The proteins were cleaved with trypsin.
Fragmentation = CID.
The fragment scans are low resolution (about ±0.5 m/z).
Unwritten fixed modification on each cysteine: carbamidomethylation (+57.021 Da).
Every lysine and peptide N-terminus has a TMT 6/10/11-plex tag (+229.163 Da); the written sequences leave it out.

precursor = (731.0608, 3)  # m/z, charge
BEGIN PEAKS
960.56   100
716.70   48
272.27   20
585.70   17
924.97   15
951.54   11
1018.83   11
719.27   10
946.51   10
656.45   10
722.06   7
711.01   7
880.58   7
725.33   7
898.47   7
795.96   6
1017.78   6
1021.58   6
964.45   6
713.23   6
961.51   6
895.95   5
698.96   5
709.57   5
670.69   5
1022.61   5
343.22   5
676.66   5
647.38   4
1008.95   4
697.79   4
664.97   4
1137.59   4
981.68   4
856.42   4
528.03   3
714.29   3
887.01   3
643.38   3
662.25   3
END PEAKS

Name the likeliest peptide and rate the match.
{"IHSLAEGAERPAEISEPR": "99%"}

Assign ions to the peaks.
272.27 (y2), 343.22 (b1), 528.03 (y9^2), 656.45 (y12^2), 725.33 (precursor-H2O^3), 795.96 (b13^2), 856.42 (y16^2), 895.95 (b15^2), 898.47 (y8), 924.97 (y17^2), 951.54 (b16-H2O^2), 960.56 (b16^2), 1137.59 (b9)

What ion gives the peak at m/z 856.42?
The peak at m/z 856.42 is the ion y16^2, which here means the last 16 residues (SLAEGAERPAEISEPR), charge 2+.

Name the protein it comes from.
Large ribosomal subunit protein uL4m (Mrpl4, Q9DCU6), residues 21 to 38.

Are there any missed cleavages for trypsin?
Missed sites: 0.